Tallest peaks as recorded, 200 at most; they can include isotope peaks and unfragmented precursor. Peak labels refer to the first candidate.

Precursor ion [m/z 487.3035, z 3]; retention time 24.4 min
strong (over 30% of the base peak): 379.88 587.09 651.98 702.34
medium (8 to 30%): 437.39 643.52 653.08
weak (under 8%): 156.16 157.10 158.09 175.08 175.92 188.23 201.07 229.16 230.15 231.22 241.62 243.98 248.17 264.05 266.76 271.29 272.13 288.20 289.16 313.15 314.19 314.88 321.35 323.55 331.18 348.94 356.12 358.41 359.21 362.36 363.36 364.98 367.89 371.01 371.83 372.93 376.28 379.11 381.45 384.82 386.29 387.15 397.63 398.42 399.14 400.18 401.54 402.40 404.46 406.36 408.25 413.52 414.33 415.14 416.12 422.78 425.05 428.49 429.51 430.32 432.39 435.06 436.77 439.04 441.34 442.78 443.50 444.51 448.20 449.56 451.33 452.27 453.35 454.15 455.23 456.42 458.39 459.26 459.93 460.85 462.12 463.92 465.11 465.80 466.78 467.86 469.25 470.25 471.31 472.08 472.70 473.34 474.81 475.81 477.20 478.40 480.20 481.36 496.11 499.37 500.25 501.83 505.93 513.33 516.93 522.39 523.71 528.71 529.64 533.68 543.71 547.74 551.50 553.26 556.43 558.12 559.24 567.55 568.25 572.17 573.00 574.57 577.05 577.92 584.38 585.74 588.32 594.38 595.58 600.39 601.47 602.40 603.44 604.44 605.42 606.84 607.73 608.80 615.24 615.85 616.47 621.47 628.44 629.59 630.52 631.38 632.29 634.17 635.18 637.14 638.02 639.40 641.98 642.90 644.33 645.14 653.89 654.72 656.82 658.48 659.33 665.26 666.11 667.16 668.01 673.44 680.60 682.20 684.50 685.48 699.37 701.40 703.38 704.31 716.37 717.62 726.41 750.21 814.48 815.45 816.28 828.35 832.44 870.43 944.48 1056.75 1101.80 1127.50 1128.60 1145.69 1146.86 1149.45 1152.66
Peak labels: 379.88 (y4^2+), 702.34 (b4), 587.09 (b6^2+), 643.52 (b7^2+), 437.39 (y5^2+), 703.38 (b4 isotope), 551.50 (y7^2+), 359.21 (b1), 458.39 (b2), 175.08 (y1), 481.36 (p-H2O^3+)
Potential peptides:
1. [TMT6plex]-EVEDLK[TMT6plex]LR: 99%
Modifications: a TMT 6/10/11-plex tag on the N-terminus and a TMT 6/10/11-plex tag on K6
Mass error: +5.1 ppm
Intensity explained: 56%
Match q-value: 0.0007
From protein: Tax1-binding protein 1 (TAX1BP1, Q86VP1)
Protein positions: 434-441
Organism: Homo sapiens
Neutral mass: 1458.889 Da

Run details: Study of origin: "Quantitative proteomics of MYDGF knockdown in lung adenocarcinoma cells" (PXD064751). The specimen is from Homo sapiens. The enzyme used for digestion was trypsin. Note that the data were acquired on Orbitrap Fusion Lumos with CID fragmentation. Fragment tolerance: 0.5 m/z.